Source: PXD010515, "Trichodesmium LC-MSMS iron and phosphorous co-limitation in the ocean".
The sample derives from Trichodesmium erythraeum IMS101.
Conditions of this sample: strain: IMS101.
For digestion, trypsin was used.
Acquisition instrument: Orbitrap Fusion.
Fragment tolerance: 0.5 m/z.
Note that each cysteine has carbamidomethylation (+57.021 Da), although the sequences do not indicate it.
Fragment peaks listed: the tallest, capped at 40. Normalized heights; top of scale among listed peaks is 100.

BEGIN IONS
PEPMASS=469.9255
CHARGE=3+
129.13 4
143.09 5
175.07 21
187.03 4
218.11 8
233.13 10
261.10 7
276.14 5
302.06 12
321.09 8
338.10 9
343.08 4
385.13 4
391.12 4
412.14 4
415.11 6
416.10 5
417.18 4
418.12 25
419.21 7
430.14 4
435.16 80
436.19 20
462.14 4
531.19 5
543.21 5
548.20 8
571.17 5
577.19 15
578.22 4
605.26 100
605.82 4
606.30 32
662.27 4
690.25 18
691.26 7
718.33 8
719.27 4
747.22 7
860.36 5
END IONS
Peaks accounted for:
175.07  y1+
218.11  y3++
276.14  b2+
321.09  y2-NH3+
338.10  y2+
391.12  b3+
418.12  y3-NH3+
419.21  y3-NH3+ isotope
435.16  y3+
436.19  y3+ isotope
462.14  b4+
531.19  y4-NH3+
548.20  y4+
577.19  b5+
578.22  b5+ isotope
605.26  y5+
690.25  b6+
691.26  b6+ isotope
718.33  y6+
719.27  y6+ isotope
860.36  b8+
Peptide: FKDADLIGIPYR - 99%
Mods: none
Calculated monoisotopic mass: 1406.7558 Da
Share of listed intensity explained: 74%
Backbone bonds with an ion: 10 of 11
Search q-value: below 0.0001
Protein match: Proline--tRNA ligase (proS, Q116D3)
Organism: Trichodesmium erythraeum
Measured neutral mass: 1406.755 Da
Order taken from the database: F1-K2